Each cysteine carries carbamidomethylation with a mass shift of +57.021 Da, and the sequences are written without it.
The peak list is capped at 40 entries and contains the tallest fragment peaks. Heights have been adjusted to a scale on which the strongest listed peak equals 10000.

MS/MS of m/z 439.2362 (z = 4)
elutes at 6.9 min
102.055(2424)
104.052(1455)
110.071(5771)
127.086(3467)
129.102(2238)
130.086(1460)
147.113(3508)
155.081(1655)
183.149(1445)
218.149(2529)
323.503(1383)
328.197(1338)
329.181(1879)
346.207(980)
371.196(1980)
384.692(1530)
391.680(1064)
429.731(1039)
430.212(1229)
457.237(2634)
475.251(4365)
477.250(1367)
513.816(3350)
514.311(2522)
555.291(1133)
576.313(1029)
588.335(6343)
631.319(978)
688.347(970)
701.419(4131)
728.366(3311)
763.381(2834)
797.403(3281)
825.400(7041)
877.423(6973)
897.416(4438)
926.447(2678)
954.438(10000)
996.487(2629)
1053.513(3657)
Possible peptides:
* GPEGHPLHEVLLEQAK: 0.99
Modified residues: none | Calculated mass: 1752.9159 Da | Mass error: -0.1 ppm | Matched intensity: 65% | Backbone bonds with an ion: 10 of 15 | Neutral mass: 1752.916 Da
Annotated peaks: 954.438 -> b9, 825.400 -> b8, 588.335 -> y5, 110.071 -> immonium H, 475.251 -> y4, 701.419 -> y6, 1053.513 -> b10, 147.113 -> y1, 127.086 -> a2, 797.403 -> a8, 926.447 -> a9, 457.237 -> y4-H2O, 218.149 -> y2, 102.055 -> immonium E, 129.102 -> y1-H2O, 329.181 -> y3-NH3, 155.081 -> b2, 130.086 -> y1-NH3, 328.197 -> y3-H2O, 576.313 -> int. PLHEV, 346.207 -> y3, 631.319 -> int. PEGHPL, 688.347 -> b7

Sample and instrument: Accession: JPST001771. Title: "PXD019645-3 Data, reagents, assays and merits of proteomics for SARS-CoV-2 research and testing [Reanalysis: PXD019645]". Recorded for this sample: material: cells. The proteins were cleaved with trypsin. Data were collected on Orbitrap Fusion Lumos.